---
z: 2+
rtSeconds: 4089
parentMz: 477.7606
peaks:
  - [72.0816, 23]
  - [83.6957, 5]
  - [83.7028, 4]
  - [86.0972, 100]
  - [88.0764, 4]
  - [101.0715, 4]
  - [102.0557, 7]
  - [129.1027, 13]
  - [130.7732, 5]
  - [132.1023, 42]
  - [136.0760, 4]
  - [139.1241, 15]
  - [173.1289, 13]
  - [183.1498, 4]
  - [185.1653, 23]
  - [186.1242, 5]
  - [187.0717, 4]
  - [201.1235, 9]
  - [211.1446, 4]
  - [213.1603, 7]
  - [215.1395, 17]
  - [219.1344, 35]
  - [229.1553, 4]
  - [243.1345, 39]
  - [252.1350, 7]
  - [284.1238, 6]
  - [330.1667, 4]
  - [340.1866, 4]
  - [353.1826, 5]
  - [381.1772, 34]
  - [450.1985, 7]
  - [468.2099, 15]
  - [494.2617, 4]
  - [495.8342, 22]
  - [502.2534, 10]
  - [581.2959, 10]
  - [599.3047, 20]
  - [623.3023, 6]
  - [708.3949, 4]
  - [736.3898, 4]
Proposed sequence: IEIPPGESL, probability 99%
Molecular formula: C43H71N9O15; Calculated monoisotopic mass: 953.5070 Da; Intensity explained: 69%; Backbone bonds with an ion: 5 of 8; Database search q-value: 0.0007; Taxon: Homo sapiens; Residues whose order the peaks leave open: I1-E2, P5-E7
Marked peaks: L/I immonium 86.10, y1 132.10, b2 243.13, y2 219.13, int(PPGE) 381.18, y6 599.30, a2 215.14, int(PPGES) 468.21, y6-H2O 581.30, y5 502.25, y2-H2O 201.12, E immonium 102.06, int(PPG) 252.14, int(PGE) 284.12, int(IP) 211.14, int(IP-CO) 183.15, a7 708.39, y3-H2O 330.17, int(EIP) 340.19, int(GE) 187.07, b7 736.39

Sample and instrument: Species of origin: Homo sapiens. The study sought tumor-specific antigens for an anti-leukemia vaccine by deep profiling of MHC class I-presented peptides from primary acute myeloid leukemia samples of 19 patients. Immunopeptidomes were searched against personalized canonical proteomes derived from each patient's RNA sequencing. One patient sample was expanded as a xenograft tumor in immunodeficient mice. Which protease was used? None; the peptides were measured undigested. The experiment used Q Exactive HF as its mass spectrometer.